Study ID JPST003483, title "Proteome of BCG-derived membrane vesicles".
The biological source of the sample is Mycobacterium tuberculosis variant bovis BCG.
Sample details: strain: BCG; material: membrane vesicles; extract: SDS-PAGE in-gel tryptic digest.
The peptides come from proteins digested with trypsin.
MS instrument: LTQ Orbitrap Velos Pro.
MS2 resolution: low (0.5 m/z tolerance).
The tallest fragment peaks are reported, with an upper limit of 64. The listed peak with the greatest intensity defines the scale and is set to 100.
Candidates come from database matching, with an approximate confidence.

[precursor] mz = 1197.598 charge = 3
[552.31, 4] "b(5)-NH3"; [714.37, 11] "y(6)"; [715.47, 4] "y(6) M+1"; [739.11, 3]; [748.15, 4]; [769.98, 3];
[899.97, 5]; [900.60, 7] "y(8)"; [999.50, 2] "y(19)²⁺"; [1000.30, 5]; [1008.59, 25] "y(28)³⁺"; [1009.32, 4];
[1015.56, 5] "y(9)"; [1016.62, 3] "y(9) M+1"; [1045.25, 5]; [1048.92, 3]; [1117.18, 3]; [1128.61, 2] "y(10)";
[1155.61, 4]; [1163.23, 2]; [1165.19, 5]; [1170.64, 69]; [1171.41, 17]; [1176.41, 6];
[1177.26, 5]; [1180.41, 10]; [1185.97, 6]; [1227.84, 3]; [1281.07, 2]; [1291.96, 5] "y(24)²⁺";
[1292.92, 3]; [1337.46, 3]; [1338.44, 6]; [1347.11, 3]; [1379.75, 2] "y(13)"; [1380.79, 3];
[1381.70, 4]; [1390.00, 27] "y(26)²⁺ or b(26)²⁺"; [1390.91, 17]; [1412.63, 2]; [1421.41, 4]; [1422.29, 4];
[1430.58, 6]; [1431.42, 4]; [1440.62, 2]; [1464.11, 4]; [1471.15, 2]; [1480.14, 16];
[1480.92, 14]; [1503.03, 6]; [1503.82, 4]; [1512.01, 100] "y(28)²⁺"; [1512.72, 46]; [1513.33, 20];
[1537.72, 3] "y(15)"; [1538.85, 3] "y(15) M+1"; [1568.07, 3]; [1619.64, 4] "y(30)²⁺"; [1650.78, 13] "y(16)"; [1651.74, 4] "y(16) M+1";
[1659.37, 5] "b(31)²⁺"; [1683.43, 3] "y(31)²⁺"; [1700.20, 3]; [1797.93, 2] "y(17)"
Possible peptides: {"QPQSQPM[Oxidation]PVEEQVVSIFLGTGGHLDSVPVEDVR": 0.99}
Molecular formula: C156H248N42O53S
Theoretical neutral mass: 3589.7723 Da
Intensity explained: 41%
Backbone bonds with an ion: 14 of 32
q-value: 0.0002
From protein: ATP synthase subunit alpha (atpA, P9WPU7)
Species: Mycobacterium tuberculosis